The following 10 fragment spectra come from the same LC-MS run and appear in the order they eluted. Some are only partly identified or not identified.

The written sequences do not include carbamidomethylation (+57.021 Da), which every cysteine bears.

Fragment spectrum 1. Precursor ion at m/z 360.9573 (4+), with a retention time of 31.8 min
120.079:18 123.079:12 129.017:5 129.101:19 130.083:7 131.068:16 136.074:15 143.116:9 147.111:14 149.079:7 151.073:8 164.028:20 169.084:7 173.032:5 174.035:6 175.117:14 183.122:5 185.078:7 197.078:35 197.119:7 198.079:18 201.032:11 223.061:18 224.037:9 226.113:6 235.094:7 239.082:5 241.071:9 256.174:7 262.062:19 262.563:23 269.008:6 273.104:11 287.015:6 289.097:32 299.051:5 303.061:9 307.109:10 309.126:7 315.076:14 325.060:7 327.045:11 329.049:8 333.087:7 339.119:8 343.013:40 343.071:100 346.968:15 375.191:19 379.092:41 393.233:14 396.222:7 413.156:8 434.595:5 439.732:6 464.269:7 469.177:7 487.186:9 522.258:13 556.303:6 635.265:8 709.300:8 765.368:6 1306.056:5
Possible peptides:
1. RVHAVIDKFAER | 90%
Formula: C64H105N21O17
Peak labels: 175.117 [y1 +R] | 375.191 [y3 +AE] | 522.258 [y4 +F] | 765.368 [y6 +DK] | 439.732 [y7 2+ +I] | 256.174 [b2 +RV] | 393.233 [b3 +H] | 197.119 [b3 2+] | 464.269 [b4 +A] | 396.222 [b7 2+ +VID] | 120.079 [b2-NH3 2+]

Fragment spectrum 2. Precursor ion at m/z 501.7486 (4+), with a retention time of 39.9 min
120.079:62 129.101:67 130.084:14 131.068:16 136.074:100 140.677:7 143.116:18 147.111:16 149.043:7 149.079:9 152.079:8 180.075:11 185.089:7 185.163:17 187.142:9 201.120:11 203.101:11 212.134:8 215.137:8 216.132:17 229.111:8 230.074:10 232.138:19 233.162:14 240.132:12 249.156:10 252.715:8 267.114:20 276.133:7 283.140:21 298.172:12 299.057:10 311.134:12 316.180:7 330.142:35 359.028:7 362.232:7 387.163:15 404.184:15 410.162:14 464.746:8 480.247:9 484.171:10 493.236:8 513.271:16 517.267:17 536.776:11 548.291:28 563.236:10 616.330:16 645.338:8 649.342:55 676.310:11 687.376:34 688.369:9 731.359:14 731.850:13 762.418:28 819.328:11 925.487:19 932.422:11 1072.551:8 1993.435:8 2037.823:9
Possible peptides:
1. M(ox)KEGQNDIFYITGESKK | 90%
Formula: C87H138N22O30S
Peak labels: 147.111 [y1 +K] | 362.232 [y3 +SK] | 548.291 [y5 +GE] | 649.342 [y6 +T] | 762.418 [y7 +I] | 925.487 [y8 +Y] | 1072.551 [y9 +F] | 536.776 [y9 2+] | 276.133 [b2 +M(ox)K] | 819.328 [b7] | 410.162 [b7 2+] | 129.101 [y1-H2O] | 130.084 [y1-NH3] | 212.134 [b2-CH4SO] | 387.163 [b3-H2O] | 120.079 [imm. F] | 136.074 [imm. Y]

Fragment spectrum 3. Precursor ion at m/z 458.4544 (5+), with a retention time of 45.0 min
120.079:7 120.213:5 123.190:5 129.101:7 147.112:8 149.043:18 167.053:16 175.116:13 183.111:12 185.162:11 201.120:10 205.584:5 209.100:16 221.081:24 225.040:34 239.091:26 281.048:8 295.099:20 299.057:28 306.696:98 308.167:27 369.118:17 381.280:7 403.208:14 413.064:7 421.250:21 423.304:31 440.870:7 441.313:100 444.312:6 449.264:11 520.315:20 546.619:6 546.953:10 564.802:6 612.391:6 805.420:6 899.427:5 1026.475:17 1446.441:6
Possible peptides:
1. AHVIVMGATNRPNSIDPALRR | 90%
Formula: C97H166N34O28S
Peak labels: 175.116 [y1 +R] | 612.391 [y5] | 306.696 [y5 2+] | 546.619 [y15 3+] | 209.100 [b2 +AH] | 308.167 [b3 +V] | 421.250 [b4 +I] | 520.315 [b5 +V] | 546.953 [y15 3+ 13C]

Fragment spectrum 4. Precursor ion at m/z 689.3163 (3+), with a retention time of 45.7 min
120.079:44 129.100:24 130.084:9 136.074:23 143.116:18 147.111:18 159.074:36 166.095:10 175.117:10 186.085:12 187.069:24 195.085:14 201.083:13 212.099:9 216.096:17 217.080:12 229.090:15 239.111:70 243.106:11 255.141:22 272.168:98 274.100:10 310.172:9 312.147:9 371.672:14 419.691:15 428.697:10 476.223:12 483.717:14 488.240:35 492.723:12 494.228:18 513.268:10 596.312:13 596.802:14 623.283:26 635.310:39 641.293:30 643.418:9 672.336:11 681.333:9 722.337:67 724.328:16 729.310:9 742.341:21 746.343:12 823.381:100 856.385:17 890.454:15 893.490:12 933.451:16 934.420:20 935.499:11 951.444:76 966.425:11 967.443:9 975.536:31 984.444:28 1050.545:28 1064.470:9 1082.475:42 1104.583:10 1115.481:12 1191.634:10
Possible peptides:
1. HTPGTFTNQMQTSFSEPR | 99%
Formula: C88H132N26O30S
Peak labels: 175.117 [y1 +R] | 272.168 [y2 +P] | 488.240 [y4 +SE] | 635.310 [y5 +F] | 722.337 [y6 +S] | 823.381 [y7 +T] | 951.444 [y8 +Q] | 476.223 [y8 2+] | 1082.475 [y9 +M] | 239.111 [b2 +HT] | 494.228 [b5 +PGT] | 641.293 [b6 +F] | 742.341 [b7 +T] | 371.672 [b7 2+] | 856.385 [b8 +N] | 428.697 [b8 2+] | 984.444 [b9 +Q] | 492.723 [b9 2+] | 1115.481 [b10 +M] | 255.141 [y2-NH3] | 934.420 [y8-NH3] | 1064.470 [y9-H2O] | 623.283 [b6-H2O] | 312.147 [b6-H2O 2+] | 724.328 [b7-H2O] | 419.691 [b8-H2O 2+] | 966.425 [b9-H2O] | 483.717 [b9-H2O 2+] | 159.074 [int. GT] | 216.096 [int. TN] | 217.080 [int. SE] | 243.106 [int. NQ] | 120.079 [imm. F]

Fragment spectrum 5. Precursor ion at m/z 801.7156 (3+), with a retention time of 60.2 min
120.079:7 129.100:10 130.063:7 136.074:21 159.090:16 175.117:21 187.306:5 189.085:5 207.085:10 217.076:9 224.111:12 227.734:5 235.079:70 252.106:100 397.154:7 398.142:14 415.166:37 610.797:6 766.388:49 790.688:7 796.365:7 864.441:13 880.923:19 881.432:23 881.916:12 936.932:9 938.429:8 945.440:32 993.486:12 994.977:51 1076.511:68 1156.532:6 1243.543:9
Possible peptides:
1. NHYVEGGDAGNRENFINELVR | 90%
Formula: C102H155N33O35
Peak labels: 175.117 [y1 +R] | 766.388 [y13 2+] | 880.923 [y16 2+ +GGD] | 945.440 [y17 2+ +E] | 994.977 [y18 2+ +V] | 1076.511 [y19 2+ +Y] | 252.106 [b2 +NH] | 415.166 [b3 +Y] | 936.932 [y17-NH3 2+] | 235.079 [b2-NH3] | 397.154 [b3-H2O] | 398.142 [b3-NH3] | 224.111 [a2] | 120.079 [imm. F] | 136.074 [imm. Y] | 881.432 [y16 2+ 13C]

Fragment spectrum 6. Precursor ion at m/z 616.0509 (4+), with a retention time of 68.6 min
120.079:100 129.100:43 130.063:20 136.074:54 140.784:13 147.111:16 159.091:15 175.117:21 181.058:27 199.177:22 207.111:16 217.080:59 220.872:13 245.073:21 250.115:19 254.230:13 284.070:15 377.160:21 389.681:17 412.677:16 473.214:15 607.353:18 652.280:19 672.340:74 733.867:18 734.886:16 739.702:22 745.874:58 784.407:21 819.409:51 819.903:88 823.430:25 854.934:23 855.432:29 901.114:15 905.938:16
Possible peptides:
1. DEGGRHTAFFSNYRPQFYLR | 90%
Formula: C112H157N33O31
Peak labels: 175.117 [y1 +R] | 823.430 [y6] | 672.340 [y10 2+] | 745.874 [y11 2+ +F] | 819.409 [y12 2+ +F] | 854.934 [y13 2+ +A] | 739.702 [y18 3+] | 245.073 [b2 +DE] | 652.280 [b6] | 377.160 [b7 2+ +T] | 412.677 [b8 2+ +A] | 217.080 [a2] | 120.079 [imm. F] | 136.074 [imm. Y] | 855.432 [y13 2+ 13C]

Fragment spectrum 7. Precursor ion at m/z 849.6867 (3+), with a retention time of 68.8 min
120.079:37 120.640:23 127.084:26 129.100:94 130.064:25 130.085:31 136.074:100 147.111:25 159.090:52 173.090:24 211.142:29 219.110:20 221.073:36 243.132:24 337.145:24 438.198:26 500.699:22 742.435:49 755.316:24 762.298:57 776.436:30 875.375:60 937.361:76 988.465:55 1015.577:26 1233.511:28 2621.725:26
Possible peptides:
1. RDPYDDLLEDNYTPPSSSSSSSD | 90%
Formula: C105H155N27O47
Taxon: Arabidopsis thaliana
Peak labels: 221.073 [y2 +SD] | 937.361 [y10] | 762.298 [b6] | 875.375 [b7 +L] | 438.198 [b7 2+] | 988.465 [b8 +L] | 755.316 [b12 2+] | 243.132 [int. LE] | 136.074 [imm. Y]

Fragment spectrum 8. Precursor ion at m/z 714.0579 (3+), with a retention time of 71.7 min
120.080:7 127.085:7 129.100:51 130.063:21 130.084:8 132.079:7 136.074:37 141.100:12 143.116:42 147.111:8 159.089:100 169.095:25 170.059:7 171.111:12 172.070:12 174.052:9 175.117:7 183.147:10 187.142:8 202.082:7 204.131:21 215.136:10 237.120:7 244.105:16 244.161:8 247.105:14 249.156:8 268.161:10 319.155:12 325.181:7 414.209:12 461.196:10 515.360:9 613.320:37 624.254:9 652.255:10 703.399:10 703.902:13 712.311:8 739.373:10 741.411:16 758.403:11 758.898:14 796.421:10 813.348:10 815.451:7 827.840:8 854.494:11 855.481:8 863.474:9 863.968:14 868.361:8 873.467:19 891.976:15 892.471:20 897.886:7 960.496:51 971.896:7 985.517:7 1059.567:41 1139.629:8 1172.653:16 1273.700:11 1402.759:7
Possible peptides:
1. AVWGPLNQTIVSGGEDKVIR at M+1 | 90%
Formula: C95H155N27O29
Peak labels: 175.117 [y1 +R] | 515.360 [y4 +KVI] | 873.467 [y8] | 960.496 [y9 +S] | 1059.567 [y10 +V] | 1172.653 [y11 +I] | 1273.700 [y12 +T] | 758.403 [y14 2+ +NQ] | 863.474 [y16 2+ +PL] | 891.976 [y17 2+ +G] | 171.111 [b2 +AV] | 414.209 [b4 +WG] | 741.411 [y6-H2O] | 143.116 [a2] | 202.082 [int. SGG] | 268.161 [int. GPL] | 325.181 [int. PLN] | 159.089 [imm. W] | 758.898 [y14 2+ 13C] | 892.471 [y17 2+ 13C]

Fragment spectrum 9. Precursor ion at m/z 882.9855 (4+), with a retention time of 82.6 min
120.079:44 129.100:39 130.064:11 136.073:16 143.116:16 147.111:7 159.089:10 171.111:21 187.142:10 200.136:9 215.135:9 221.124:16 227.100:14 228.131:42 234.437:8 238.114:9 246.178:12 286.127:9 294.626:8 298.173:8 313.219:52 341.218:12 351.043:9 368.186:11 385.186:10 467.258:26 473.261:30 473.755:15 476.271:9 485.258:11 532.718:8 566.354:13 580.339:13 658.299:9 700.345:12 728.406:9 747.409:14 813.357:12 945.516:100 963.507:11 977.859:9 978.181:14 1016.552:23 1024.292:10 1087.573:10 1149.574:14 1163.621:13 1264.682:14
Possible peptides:
1. IGGIGTVPVGRVETGMIKPGM(ox)VVTFAPTGLTTEVK | 50%
2. IGGIGTVPVGRVETGM(ox)IKPGMVVTFAPTGLTTEVK | 40%
Peak labels (top candidate): 147.111 [y1 +K] | 246.178 [y2 +V] | 476.271 [y4 +TE] | 747.409 [y7 +GLT] | 945.516 [y9 +PT] | 473.261 [y9 2+] | 1016.552 [y10 +A] | 1163.621 [y11 +F] | 1264.682 [y12 +T] | 977.859 [y28 3+] | 171.111 [b2 +IG] | 228.131 [b3 +G] | 341.218 [b4 +I] | 129.100 [y1-H2O] | 580.339 [b7-H2O] | 143.116 [a2] | 200.136 [a3] | 313.219 [a4] | 187.142 [int. LT-CO] | 215.135 [int. LT] | 298.173 [int. TVP] | 120.079 [imm. F]

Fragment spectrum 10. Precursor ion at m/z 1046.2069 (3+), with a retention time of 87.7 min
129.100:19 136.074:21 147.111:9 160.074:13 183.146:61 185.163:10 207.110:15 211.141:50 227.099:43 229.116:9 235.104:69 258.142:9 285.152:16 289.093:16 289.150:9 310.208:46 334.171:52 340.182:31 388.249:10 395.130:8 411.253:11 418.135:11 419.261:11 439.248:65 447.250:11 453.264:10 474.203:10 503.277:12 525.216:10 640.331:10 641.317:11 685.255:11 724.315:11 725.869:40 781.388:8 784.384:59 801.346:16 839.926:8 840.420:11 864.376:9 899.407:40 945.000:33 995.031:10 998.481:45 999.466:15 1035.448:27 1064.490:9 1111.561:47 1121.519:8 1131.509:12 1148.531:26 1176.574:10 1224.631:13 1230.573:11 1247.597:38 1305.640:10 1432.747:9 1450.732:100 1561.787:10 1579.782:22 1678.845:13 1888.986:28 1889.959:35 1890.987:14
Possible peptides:
1. YAVICQENGLVPIVEPEILVDGSHDIQK at M+1 | 90%
Formula: C139H223N35O45S
Peak labels: 147.111 [y1 +K] | 388.249 [y3 +IQ] | 503.277 [y4 +D] | 640.331 [y5 +H] | 784.384 [y7 +GS] | 899.407 [y8 +D] | 998.481 [y9 +V] | 1111.561 [y10 +L] | 1224.631 [y11 +I] | 1450.732 [y13 +PE] | 725.869 [y13 2+] | 1579.782 [y14 +E] | 1678.845 [y15 +V] | 839.926 [y15 2+] | 1888.986 [y17 +PI] | 945.000 [y17 2+] | 235.104 [b2 +YA] | 334.171 [b3 +V] | 447.250 [b4 +I] | 864.376 [b7 +CQE] | 1035.448 [b9 +NG] | 1148.531 [b10 +L] | 1247.597 [b11 +V] | 129.100 [y1-H2O] | 258.142 [y2-NH3] | 1432.747 [y13-H2O] | 1561.787 [y14-H2O] | 781.388 [y14-H2O 2+] | 1131.509 [b10-NH3] | 1230.573 [b11-NH3] | 207.110 [a2] | 419.261 [a4] | 183.146 [int. PI-CO] | 211.141 [int. PI] | 227.099 [int. EP] | 229.116 [int. VE] | 285.152 [int. NGL] | 289.093 [int. CQ] | 310.208 [int. LVP] | 340.182 [int. PEI] | 418.135 [int. CQE] | 439.248 [int. PIVE] | 453.264 [int. PEIL] | 136.074 [imm. Y] | 840.420 [y15 2+ 13C]

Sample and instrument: Source organism: Arabidopsis thaliana. The protein sample was treated with trypsin for digestion. Instrument: Orbitrap Exploris 480; fragmentation: HCD.